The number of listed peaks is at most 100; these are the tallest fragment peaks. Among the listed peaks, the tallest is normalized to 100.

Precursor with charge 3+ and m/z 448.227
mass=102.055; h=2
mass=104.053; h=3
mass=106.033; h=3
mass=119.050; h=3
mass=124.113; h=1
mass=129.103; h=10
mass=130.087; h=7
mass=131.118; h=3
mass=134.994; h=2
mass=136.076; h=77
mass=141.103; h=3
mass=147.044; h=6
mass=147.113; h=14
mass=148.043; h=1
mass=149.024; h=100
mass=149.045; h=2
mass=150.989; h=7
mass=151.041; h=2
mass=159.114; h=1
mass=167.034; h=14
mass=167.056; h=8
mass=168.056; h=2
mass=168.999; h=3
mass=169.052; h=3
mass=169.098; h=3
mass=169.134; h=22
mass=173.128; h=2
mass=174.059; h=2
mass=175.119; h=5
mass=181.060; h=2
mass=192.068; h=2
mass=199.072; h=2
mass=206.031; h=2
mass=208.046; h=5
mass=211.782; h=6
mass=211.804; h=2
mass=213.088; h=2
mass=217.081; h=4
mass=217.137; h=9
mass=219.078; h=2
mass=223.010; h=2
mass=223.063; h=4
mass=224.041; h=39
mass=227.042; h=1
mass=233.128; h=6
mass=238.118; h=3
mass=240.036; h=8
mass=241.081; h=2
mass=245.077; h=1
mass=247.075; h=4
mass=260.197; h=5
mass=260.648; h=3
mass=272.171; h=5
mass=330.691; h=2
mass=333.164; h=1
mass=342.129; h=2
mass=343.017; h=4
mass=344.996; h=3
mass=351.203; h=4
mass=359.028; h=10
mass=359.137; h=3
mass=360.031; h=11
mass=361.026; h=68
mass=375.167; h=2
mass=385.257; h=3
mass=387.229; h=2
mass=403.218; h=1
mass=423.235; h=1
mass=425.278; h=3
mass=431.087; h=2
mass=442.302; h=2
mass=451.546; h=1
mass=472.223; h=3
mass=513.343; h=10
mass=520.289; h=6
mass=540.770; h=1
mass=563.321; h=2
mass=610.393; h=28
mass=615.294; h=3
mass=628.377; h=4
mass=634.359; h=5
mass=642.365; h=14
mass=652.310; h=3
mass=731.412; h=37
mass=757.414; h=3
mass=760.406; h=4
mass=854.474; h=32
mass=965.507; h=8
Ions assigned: 175.119 [y1 +R], 272.171 [y2 +P], 385.257 [y3 +L], 513.343 [y4 +K], 628.377 [y5 +D], 757.414 [y6 +E], 854.474 [y7 +P], 615.294 [y10²⁺ +MDE], 965.507 [y8-H2O], 540.770 [y9-H2O²⁺], 217.137 [a2], 102.055 [E immonium], 104.053 [M immonium]
Candidates, best first:
- LMDEPEDKLPR	0.90
Formula: C57H95N15O20S
Calculated mass: 1341.6599 Da
Source protein: Phosphoglucosamine mutase (glmM, O34824)
Residues: 130-140
Species: Bacillus subtilis
Precursor neutral mass: 1341.659 Da
Residues whose order the peaks leave open: M2-E4

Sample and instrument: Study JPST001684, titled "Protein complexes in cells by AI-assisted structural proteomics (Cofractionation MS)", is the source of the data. The sample was obtained from Bacillus subtilis subsp. subtilis str. 168. Proteolysis: trypsin. Which instrument? Q Exactive.